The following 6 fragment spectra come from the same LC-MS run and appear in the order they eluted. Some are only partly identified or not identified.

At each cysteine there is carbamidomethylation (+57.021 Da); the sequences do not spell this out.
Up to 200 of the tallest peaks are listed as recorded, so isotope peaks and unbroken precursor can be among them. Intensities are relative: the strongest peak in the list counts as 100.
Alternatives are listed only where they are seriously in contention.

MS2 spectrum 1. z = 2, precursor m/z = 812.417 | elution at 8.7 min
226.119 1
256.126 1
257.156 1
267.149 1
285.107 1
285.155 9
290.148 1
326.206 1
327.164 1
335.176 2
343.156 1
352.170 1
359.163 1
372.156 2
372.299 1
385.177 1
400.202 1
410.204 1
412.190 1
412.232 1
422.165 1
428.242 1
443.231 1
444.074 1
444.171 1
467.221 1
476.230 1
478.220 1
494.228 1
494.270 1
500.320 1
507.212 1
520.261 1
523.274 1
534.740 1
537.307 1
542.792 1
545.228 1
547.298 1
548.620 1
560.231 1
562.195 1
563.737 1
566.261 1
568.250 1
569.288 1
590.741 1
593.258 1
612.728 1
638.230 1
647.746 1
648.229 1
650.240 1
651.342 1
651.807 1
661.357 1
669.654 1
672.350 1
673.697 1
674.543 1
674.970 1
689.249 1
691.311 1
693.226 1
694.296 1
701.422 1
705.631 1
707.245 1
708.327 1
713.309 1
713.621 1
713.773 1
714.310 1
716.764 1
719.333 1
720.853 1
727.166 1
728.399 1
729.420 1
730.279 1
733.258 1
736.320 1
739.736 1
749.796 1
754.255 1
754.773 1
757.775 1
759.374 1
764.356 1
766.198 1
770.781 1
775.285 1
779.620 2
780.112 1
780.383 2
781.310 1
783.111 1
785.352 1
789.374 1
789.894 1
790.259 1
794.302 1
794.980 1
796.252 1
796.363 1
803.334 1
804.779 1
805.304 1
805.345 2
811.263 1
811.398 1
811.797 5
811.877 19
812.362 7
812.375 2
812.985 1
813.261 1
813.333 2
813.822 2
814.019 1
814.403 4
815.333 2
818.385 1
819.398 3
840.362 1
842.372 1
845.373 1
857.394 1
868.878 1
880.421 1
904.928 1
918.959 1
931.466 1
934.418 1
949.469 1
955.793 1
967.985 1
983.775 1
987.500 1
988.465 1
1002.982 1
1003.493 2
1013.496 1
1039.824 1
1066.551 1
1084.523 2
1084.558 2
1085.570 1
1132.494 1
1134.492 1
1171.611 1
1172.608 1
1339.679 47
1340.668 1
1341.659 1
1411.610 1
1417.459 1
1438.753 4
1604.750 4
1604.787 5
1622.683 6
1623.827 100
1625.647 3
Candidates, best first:
* NAVPASPSGDVEQPKK (low)
What each peak is:
- y4, 500.320
- y9, 987.500
- y10, 1084.558
- y10^2, 542.792
- y11, 1171.611
- y13, 1339.679
- y14, 1438.753
- b3, 285.155
- y10-18, 1066.551
- b3-18, 267.149
- b9-17, 764.356
- a3, 257.156
- precursor, 1623.827
- y10+i, 1085.570
- y11+i, 1172.608

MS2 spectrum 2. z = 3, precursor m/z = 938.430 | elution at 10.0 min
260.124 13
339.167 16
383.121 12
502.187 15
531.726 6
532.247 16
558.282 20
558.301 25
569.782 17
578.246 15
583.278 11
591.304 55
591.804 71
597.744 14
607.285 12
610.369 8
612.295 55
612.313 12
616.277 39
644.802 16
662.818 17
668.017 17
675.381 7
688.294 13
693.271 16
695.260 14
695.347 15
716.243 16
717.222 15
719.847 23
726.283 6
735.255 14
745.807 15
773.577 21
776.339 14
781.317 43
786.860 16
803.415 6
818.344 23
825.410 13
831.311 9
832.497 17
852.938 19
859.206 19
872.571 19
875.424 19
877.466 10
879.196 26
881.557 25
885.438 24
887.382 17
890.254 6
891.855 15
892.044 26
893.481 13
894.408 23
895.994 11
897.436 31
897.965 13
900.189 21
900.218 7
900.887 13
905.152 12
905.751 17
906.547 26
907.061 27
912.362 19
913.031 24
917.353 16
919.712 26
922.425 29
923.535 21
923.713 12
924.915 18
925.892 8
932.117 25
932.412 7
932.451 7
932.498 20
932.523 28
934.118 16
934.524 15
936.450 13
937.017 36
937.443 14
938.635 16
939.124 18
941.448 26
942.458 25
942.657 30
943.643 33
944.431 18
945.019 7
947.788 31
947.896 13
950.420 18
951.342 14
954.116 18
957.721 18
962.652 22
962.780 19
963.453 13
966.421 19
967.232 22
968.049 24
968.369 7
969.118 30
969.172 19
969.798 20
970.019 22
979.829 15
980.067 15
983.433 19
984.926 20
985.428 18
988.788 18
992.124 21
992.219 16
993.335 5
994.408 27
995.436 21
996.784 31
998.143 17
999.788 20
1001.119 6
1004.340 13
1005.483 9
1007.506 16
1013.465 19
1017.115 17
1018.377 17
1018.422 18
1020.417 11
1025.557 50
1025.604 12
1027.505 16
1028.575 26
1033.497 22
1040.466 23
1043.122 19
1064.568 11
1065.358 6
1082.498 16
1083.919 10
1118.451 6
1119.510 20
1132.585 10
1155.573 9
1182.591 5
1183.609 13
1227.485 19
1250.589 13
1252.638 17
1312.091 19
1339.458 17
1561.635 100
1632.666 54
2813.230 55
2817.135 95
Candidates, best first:
* M(ox)NNETENTAPATEAAAPAQAQQPATGGR (low)
What each peak is:
- y6, 558.301
- y9, 885.438
- y12^2, 591.304
- y13, 1252.638
- b6, 735.255
- b10, 1118.451
- b15, 1561.635
- b16, 1632.666
- b9-17, 1004.340
- precursor-18^3, 932.412
- y12^2+i, 591.804

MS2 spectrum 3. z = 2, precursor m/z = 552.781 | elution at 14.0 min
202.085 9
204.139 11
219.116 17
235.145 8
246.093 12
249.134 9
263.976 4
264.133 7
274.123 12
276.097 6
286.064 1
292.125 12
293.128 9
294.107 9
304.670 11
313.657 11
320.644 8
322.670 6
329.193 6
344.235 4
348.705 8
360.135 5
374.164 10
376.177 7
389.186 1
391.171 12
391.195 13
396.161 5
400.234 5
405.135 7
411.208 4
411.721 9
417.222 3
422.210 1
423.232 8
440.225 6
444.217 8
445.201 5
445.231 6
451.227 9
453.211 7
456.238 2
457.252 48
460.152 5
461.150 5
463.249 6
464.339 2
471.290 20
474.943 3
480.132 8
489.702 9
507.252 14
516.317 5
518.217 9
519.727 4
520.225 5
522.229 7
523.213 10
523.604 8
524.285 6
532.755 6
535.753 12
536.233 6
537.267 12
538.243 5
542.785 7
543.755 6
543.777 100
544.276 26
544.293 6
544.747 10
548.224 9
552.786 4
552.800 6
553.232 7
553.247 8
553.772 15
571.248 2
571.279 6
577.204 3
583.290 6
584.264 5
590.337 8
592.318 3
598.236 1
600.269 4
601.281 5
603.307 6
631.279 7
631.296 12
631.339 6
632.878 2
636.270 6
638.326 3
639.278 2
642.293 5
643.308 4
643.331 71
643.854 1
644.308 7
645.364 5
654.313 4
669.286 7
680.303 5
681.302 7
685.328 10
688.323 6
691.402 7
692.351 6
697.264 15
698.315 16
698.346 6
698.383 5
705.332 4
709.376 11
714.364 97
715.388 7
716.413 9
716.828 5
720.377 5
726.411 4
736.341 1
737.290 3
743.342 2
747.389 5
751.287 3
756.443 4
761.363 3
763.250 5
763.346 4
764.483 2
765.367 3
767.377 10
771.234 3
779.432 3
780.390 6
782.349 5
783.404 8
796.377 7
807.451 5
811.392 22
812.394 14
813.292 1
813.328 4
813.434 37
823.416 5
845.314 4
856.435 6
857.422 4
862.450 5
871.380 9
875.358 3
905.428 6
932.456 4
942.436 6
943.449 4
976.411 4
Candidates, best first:
* QYVAWGAGPR (very high)
What each peak is:
- y3, 329.193
- y4, 400.234
- y5, 457.252
- y6, 643.331
- y7, 714.364
- y8, 813.434
- b2, 292.125
- b3, 391.195
- b6, 705.332
- y5-17, 440.225
- y6-17^2, 313.657
- b2-18, 274.123
- b3-17, 374.164
- b4-18, 444.217
- b4-17, 445.201
- b5-17, 631.279
- a2, 264.133
- precursor-18^2, 543.777
- precursor^2, 552.786
- precursor-18^2+i, 544.276

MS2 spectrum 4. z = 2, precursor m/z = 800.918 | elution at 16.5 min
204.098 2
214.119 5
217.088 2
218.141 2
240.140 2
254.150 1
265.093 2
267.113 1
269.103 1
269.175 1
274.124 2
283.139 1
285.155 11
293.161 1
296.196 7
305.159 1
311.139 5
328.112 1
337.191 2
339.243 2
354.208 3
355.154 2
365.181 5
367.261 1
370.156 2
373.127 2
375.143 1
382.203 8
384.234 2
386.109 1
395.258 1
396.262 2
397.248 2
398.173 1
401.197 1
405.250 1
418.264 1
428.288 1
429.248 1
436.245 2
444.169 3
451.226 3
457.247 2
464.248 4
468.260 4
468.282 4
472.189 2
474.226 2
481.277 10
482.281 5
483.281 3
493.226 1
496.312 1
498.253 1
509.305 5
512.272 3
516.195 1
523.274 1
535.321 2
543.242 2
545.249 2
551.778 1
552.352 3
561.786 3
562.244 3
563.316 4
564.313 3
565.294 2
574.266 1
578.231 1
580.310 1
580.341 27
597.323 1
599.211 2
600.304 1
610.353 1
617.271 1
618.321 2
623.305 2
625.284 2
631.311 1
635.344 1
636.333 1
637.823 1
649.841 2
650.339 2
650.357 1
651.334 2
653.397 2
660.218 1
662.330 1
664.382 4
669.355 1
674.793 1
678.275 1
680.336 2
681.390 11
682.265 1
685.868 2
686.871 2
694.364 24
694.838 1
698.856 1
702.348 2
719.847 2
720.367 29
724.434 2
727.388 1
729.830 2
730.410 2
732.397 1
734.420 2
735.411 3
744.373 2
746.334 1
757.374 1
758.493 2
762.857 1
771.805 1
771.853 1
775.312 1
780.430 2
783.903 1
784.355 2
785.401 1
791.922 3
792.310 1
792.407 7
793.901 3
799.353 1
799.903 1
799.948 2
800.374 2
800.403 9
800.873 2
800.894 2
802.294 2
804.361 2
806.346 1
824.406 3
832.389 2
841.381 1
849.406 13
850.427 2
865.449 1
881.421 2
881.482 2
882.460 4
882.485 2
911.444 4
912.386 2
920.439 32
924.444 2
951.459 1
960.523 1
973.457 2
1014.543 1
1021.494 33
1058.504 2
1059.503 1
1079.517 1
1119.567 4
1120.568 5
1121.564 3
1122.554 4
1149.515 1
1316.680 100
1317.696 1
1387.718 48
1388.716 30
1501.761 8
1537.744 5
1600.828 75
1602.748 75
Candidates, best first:
* VNAPVVTAEPTAFER (very high)
What each peak is:
- y3, 451.226
- y5, 623.305
- y6, 720.367
- y7, 849.406
- y8, 920.439
- y9, 1021.494
- y10, 1120.568
- y12, 1316.680
- y13, 1387.718
- y13^2, 694.364
- y14, 1501.761
- b2, 214.119
- b3, 285.155
- b4, 382.203
- b5, 481.277
- b6, 580.341
- b7, 681.390
- b9, 881.482
- y6-18, 702.348
- y7-17, 832.389
- y10-18^2, 551.778
- y12-18^2, 649.841
- b4-17, 365.181
- b5-17, 464.248
- b6-17, 563.316
- b8-18, 734.420
- b8-17, 735.411
- b10-18, 960.523
- a6, 552.352
- a7, 653.397
- precursor-18^2, 791.922
- precursor-17^2, 792.407
- precursor, 1600.828
- internal NAP, 283.139
- internal PVV, 296.196
- internal PVVTA, 468.282
- internal PVVTAE, 597.323
- b5+i, 482.281
- b5+2i, 483.281
- y12-18^2+i, 650.339
- b9+i, 882.485
- y10+i, 1121.564
- y13+i, 1388.716

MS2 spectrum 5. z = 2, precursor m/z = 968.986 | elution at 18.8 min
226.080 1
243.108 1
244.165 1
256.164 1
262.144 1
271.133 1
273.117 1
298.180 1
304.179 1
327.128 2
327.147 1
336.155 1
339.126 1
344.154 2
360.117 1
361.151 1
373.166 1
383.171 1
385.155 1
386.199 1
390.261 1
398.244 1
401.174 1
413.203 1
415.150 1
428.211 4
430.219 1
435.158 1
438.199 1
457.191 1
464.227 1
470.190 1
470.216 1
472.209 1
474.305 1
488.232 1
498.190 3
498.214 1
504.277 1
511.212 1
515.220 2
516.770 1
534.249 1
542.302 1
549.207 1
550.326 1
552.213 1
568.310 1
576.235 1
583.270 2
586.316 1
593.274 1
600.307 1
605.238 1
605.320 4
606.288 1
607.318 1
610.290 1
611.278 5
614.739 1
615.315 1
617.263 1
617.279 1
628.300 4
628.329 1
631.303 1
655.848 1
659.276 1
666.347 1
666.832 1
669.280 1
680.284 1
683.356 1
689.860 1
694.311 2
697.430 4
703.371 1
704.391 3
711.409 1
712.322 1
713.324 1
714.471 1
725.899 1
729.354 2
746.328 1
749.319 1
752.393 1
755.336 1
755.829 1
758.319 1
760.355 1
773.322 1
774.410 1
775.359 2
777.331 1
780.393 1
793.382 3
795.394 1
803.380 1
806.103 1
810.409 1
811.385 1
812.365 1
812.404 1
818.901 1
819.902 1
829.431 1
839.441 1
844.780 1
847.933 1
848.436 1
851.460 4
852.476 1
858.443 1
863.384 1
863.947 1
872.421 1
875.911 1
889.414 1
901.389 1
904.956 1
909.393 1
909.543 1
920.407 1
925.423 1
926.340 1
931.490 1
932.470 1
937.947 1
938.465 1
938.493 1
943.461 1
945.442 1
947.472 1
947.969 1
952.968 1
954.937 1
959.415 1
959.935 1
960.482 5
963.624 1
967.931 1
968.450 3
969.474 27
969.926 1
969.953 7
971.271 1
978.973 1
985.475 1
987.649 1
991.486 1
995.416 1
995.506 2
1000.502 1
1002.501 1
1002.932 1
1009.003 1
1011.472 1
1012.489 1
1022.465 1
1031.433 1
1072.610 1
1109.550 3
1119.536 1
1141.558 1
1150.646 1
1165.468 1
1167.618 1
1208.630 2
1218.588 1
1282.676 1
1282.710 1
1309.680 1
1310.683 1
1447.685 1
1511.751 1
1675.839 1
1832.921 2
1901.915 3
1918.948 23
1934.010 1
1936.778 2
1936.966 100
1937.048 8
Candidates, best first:
* QNTGNLTVNGSFVTDTLR (very high)
What each peak is:
- y4, 504.277
- y5, 605.320
- y6, 704.391
- y7, 851.460
- y8, 938.493
- y9, 995.506
- y10, 1109.550
- y11, 1208.630
- y12, 1309.680
- y16^2, 847.933
- y17^2, 904.956
- b2, 243.108
- b3, 344.154
- b4, 401.174
- b5, 515.220
- b6, 628.300
- b7, 729.354
- y13-17^2, 703.371
- b2-17, 226.080
- b3-17, 327.128
- b4-18, 383.171
- b5-17, 498.190
- b6-18, 610.290
- b6-17, 611.278
- b7-17, 712.322
- b8-18, 810.409
- b8-17, 811.385
- b9-17, 925.423
- a6, 600.307
- precursor-17^2, 960.482
- precursor, 1936.966
- internal NTG, 273.117
- internal TGNL, 386.199
- b7-17+i, 713.324
- y12+i, 1310.683

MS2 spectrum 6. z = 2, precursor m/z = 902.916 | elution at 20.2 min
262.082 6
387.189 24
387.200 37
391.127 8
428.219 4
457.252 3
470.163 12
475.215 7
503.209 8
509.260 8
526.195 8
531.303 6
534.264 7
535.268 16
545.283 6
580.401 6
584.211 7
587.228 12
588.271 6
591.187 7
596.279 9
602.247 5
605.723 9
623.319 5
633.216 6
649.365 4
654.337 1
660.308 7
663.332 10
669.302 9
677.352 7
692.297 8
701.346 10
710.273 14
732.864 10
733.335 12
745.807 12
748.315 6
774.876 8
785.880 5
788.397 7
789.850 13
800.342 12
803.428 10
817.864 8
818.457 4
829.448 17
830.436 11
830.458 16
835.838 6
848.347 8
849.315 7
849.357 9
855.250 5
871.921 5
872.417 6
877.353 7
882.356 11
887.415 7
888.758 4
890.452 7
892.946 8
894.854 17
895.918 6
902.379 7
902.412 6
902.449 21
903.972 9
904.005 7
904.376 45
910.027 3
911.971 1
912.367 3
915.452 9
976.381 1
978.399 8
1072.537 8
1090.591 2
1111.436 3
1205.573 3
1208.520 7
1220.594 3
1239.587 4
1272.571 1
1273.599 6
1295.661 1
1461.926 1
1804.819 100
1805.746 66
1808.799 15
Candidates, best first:
* GLWNDM(ox)NEPVVFPDR (high)
What each peak is:
- y3, 387.200
- y4, 534.264
- y7, 829.448
- y9, 1072.537
- y13^2, 817.864
- b8, 976.381
- precursor, 1804.819
- y7+i, 830.458

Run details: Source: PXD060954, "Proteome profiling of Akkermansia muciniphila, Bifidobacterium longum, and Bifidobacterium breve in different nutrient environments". Origin (species): Akkermansia muciniphila ATCC BAA-835. Conditions of this sample: strain: ATCC BAA-835; treatment: monoculture; medium: BHI base medium; material: cell pellet; time: 24 h. Cleavage enzyme: trypsin. Source instrument: timsTOF Pro.